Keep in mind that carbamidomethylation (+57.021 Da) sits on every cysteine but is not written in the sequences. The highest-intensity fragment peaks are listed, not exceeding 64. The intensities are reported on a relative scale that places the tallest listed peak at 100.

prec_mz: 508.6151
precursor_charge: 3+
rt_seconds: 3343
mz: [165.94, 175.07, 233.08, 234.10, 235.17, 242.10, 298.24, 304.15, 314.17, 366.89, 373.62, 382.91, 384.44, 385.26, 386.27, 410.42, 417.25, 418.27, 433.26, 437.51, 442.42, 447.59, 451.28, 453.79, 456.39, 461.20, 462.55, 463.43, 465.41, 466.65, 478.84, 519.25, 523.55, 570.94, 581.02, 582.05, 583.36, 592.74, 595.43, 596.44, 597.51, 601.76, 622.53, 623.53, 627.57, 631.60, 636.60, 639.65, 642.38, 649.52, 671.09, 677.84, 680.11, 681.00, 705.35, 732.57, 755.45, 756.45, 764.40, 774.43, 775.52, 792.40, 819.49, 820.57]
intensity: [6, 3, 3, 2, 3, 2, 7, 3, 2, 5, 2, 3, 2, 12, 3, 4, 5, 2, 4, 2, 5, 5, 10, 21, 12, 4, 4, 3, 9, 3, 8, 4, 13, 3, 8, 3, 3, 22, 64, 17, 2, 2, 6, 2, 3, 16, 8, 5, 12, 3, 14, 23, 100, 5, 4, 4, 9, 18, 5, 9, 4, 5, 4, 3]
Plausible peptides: {"[Formyl]-HPTDLLSHPLPLR": 0.85}
Mods: formylation on the N-terminus | Error: -1.4 ppm | Backbone bonds with an ion: 9 of 12 | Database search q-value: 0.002 | Source protein: Protein bassoon (Bsn, O88737) | Residues: 2052-2064 | Neutral mass: 1522.823 Da
Fragment matches: {"y(12)²⁺": 680.11, "y(5)": 595.43, "y(12)³⁺": 453.79, "y(5) 13C": 596.44, "y(11)²⁺": 631.60, "y(12)-H2O²⁺": 671.09, "y(9)²⁺": 523.55, "b(8)-H2O²⁺": 456.39, "y(3)": 385.26, "b(7)-H2O": 774.43, "b(8)²⁺": 465.41, "y(10)²⁺": 581.02, "b(1)": 165.94, "y(6)²⁺": 366.89, "b(7)": 792.40, "y(6)": 732.57, "b(7)-H2O 13C": 775.52, "y(7)": 819.49, "y(7)²⁺": 410.42, "b(6)": 705.35, "b(4)-H2O": 461.20, "a(2)": 235.17, "y(1)": 175.07, "y(3) 13C": 386.27, "y(7) 13C": 820.57}

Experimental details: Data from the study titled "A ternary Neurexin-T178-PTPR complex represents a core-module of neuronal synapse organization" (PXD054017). Organisms in this study: Mus musculus and Rattus norvegicus. Enzymatic digestion was performed using trypsin. The data were collected using CID fragmentation. MS2 resolution: low (0.5 m/z tolerance).